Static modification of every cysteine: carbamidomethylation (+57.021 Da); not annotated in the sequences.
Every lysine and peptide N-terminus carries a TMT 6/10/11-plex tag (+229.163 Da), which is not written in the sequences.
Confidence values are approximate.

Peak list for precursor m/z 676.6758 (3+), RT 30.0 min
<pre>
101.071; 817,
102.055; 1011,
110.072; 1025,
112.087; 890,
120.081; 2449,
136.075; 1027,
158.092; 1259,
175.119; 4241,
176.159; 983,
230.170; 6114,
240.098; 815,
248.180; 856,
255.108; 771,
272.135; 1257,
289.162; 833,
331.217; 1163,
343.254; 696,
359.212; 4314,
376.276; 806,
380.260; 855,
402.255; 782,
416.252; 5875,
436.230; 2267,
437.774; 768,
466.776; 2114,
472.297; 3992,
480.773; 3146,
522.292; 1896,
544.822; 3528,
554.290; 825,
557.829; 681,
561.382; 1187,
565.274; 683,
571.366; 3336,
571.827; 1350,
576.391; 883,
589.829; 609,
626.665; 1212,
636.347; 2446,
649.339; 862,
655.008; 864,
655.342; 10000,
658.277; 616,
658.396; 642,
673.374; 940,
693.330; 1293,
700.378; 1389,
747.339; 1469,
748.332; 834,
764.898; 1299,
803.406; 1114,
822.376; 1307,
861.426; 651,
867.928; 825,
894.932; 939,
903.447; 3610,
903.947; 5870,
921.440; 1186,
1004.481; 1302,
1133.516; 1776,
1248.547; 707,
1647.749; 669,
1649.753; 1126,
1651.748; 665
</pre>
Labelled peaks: 101.071: Q immonium, 102.055: E immonium, 112.087: R-NH3 immonium, 120.081: F immonium, 158.092: y1-NH3, 175.119: y1, 230.170: intact tag, 272.135: y2-NH3, 289.162: y2, 331.217: a1, 359.212: b1, 416.252: b3++, 436.230: y3, 480.773: b4++, 554.290: b5++, 565.274: y4, 655.342: parent-CH4SO+++, 693.330: y5, 822.376: y6, 861.426: b10-H2O++, 921.440: y7, 1004.481: y8-CH4SO, 1133.516: y9-CH4SO, 1248.547: y10-CH4SO
Best match: EKDEM(+15.99)VEQEFNR
Assignment confidence: confident
Elemental formula: C80[13C]8H140N20[15N]2O30S
Calculated mass: 2027.0036 Da
Precursor error: +1.0 ppm
Explained intensity: 50%
Backbone bonds with an ion: 10 of 11
Organism: Homo sapiens
Measured neutral mass: 2027.006 Da

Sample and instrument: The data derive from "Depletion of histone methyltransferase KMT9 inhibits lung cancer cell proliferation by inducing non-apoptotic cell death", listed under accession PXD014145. Sample origin: Homo sapiens. The sample: strain: A549; material: cells; time: 3 days after transfection; medium: DMEM with 10% fetal calf serum; mixed conditions: siControl and siKMT9alpha knock-down, 4 replicates each. Proteolytic enzyme: trypsin. Acquisition details: instrument Q Exactive, fragmentation HCD.